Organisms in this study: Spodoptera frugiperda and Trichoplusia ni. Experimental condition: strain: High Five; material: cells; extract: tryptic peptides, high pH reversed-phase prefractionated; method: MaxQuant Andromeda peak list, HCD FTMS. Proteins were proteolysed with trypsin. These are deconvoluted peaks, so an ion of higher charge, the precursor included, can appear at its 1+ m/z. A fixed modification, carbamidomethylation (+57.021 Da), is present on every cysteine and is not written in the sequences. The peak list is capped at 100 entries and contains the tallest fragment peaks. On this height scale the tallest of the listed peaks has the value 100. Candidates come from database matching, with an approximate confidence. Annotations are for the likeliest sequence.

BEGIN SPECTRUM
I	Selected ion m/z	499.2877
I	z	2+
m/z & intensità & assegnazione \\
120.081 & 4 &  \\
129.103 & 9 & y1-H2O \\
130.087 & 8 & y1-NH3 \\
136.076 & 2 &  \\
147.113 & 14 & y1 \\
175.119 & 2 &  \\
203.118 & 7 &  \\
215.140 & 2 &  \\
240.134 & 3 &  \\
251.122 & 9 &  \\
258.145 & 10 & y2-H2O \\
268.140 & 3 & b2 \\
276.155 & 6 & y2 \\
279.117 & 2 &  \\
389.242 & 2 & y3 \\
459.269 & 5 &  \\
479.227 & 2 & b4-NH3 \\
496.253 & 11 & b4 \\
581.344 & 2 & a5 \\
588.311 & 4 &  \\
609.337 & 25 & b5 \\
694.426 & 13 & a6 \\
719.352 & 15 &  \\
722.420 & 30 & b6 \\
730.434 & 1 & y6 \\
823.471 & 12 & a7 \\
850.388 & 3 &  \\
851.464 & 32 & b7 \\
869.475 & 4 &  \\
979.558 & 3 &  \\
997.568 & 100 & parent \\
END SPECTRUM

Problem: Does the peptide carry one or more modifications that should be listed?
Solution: Yes, as follows: cyclisation to pyroglutamate on the N-terminus.

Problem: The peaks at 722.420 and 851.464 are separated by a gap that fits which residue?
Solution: The distance between the peaks is 129.044, which fits the residue mass of glutamate (E), 129.043.

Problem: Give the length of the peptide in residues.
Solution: Peptide length = 8 residues.

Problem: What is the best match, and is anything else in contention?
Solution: [-17.0265]-QRVELLEK (99%)

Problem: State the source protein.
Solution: Ecotropic viral integration site 5 ortholog isoform X1 (LOC118262603, A0A9R0EF62, Spodoptera frugiperda), residues 423 to 430 (shared; other genes: 2).

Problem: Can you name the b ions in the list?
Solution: b2, b4, b5, b6 and b7.